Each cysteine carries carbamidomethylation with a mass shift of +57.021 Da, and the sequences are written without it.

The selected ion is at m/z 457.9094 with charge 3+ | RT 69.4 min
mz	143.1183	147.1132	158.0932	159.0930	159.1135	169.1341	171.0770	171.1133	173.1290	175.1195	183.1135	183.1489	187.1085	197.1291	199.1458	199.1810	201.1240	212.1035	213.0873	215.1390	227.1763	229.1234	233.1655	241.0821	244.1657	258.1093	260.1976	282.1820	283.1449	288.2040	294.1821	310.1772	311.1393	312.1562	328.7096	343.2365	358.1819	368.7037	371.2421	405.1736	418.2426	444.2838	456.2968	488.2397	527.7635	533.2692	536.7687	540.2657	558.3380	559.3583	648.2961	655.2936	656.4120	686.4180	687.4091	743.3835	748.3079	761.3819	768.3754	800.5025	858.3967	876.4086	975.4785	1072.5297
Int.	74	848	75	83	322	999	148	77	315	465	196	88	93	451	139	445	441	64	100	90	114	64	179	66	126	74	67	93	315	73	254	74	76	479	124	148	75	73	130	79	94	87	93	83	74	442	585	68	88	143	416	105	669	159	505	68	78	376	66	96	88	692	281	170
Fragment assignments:
147.1132	y1
173.1290	a2
183.1135	b2-H2O
201.1240	b2
282.1820	b3-H2O
312.1562	int(PVD)
358.1819	y9+++
418.2426	y3
488.2397	y8++
527.7635	y9-H2O++
533.2692	y4
536.7687	y9++
540.2657	int(PVDLN[Deamidated])
648.2961	y5
655.2936	int(PVDLN[Deamidated]D)
761.3819	y6
858.3967	y7-H2O
876.4086	y7
975.4785	y8
1072.5297	y9
ID: ISVPVDLN[Deamidated]DRDK
Confidence: 99%
PTMs: deamidation on N8 | Elemental formula: C58H98N16O22 | Calculated monoisotopic mass: 1370.7042 Da | Mass error: +1.6 ppm | Bonds covered: 9 of 11 | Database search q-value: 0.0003 | Source protein: T-complex protein 1 subunit gamma (101744569, A0A8R1WM51) | Position in protein: 141-152 | Precursor neutral mass: 1370.706 Da | Order taken from the database: I1-S2, R10-D11

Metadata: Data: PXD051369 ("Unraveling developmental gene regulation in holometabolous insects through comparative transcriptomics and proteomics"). The sample was sourced from Bombyx mori. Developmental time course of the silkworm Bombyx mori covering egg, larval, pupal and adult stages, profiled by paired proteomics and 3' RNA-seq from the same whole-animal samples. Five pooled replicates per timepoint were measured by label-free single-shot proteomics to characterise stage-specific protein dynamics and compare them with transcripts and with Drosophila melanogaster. Experimental condition: material: whole animal; time: pupa, day 3 post-pupation; stage: pupa. Proteins were digested with trypsin. MS instrument: Orbitrap Exploris 480 | fragmentation: HCD.